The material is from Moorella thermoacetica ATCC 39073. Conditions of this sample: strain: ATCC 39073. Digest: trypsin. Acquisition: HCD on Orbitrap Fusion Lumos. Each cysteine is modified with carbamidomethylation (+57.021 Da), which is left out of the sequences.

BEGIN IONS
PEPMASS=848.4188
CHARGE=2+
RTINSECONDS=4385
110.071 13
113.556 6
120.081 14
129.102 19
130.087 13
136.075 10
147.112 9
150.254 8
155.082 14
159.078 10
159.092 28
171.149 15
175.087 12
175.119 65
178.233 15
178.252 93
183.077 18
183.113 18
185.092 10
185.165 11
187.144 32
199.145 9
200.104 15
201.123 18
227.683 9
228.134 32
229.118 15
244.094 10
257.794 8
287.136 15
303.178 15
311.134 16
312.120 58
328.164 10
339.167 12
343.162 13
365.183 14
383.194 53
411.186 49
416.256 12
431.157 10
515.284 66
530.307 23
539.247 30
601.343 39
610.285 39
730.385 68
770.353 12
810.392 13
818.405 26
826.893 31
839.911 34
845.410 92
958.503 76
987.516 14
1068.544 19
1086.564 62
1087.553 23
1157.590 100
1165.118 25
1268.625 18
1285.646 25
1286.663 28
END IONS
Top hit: [Gln->pyro-Glu]-QAEVQAQLDEANLQR
Confidence: 99%
Modifications: cyclisation to pyroglutamate on the N-terminus | Explained intensity: 59% | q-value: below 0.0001 | Measured neutral mass: 1694.823 Da | Order not shown by the fragments: Q1-A2
Ion assignments:
* 155.082 = a2+
* 175.119 = y1+
* 183.077 = b2+
* 200.104 = internal QA
* 201.123 = internal EV-CO
* 228.134 = internal VQ
* 229.118 = internal EV
* 303.178 = y2+
* 312.120 = b3+
* 328.164 = internal QAQ
* 383.194 = a4+
* 411.186 = b4+
* 416.256 = y3+
* 530.307 = y4+
* 539.247 = b5+
* 601.343 = y5+
* 610.285 = b6+
* 730.385 = y6+
* 839.911 = prec-NH3++
* 845.410 = y7+
* 958.503 = y8+
* 1068.544 = y9-H2O+
* 1086.564 = y9+
* 1157.590 = y10+
* 1268.625 = y11-NH3+
* 1285.646 = y11+